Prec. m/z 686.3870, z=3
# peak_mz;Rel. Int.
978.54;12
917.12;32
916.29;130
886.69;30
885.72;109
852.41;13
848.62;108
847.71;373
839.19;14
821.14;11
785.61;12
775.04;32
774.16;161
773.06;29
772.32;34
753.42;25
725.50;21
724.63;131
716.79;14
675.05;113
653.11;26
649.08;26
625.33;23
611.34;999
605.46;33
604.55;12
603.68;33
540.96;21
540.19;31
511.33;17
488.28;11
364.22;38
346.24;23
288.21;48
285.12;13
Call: LIHFVPRDNIVQHAELR, probability 0.99
Mods: none; Calculated mass: 2056.1330 Da; Mass error: +3.0 ppm; Explained intensity: 79%; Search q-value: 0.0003; Residues whose order the peaks leave open: P6-D8, N9-I10, H13-E15, L16-R17
Fragment matches: 288.21 y2, 346.24 b3-H2O, 364.22 b3, 511.33 b4, 540.19 y9++, 603.68 b10++, 611.34 y15+++, 625.33 y5, 653.11 b11++, 724.63 y12++, 753.42 y6, 774.16 y13++, 847.71 y14++, 885.72 b15++, 916.29 y15++, 978.54 b8

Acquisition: Proteins were digested with trypsin. Fragmentation by CID; spectra measured on LTQ Orbitrap. Fragment tolerance: 0.5 m/z.